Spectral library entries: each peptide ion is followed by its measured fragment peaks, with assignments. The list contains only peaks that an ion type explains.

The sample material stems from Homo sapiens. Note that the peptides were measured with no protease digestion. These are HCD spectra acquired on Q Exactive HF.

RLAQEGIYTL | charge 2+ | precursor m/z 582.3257
84.0450=88 = immonium E-H2O, 86.0970=678 = immonium L/I, 101.0714=48 = immonium Q, 102.0554=43 = immonium E, 112.0874=20 = immonium R-NH3, 132.1021=272 = y1+, 136.0759=1000 = immonium Y, 185.1290=18 = LA internal
187.0715=17 = EG internal, 215.1394=153 = y2-H2O+, 233.1498=582 = y2+, 237.1236=156 = YT-CO internal, 247.1077=48 = YT-H2O internal, 265.1185=268 = YT internal, 270.1932=14 = b2+, 299.6693=54 = b5++
328.1802=60 = b6++, 341.2311=15 = b3+, 378.2027=152 = y3-H2O+, 384.7222=24 = b7++, 396.2133=41 = y3+, 469.2896=57 = b4+, 516.7772=45 = b9++, 570.3387=20 = a5+
573.3188=93 = p-H2O++, 598.3322=73 = b5+, 627.3557=14 = a6+, 655.3526=339 = b6+, 740.4421=320 = a7+, 750.4240=19 = b7-H2O+, 751.4144=19 = b7-NH3+, 768.4368=668 = b7+
903.5060=206 = a8+, 931.5005=325 = b8+, 1004.5573=41 = a9+, 1014.5380=51 = b9-H2O+, 1032.5452=50 = b9+
Posterior probability: 0.99

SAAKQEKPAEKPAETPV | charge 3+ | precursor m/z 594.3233
131.0818=137 = a2+, 159.0768=124 = b2+, 215.1394=1000 = y2+, 230.1140=41 = b3+, 298.1397=85 = PAE internal, 316.1872=48 = y3+, 358.2076=33 = b4+, 368.1935=18 = KQE-H2O internal
386.2032=20 = KQE internal, 399.1880=48 = PAET internal, 426.2354=41 = EKPA internal, 486.2685=35 = b5+, 584.8210=17 = b11++, 588.6470=42 = p-NH3+++, 613.3240=18 = y6+, 615.3090=73 = b6+
733.3873=35 = b14++, 743.4055=60 = b7+, 774.9033=42 = b15-H2O++, 783.9085=118 = b15++, 811.9395=23 = y15++, 1038.5466=22 = y10+, 1040.5400=18 = b10+
Posterior probability: 0.99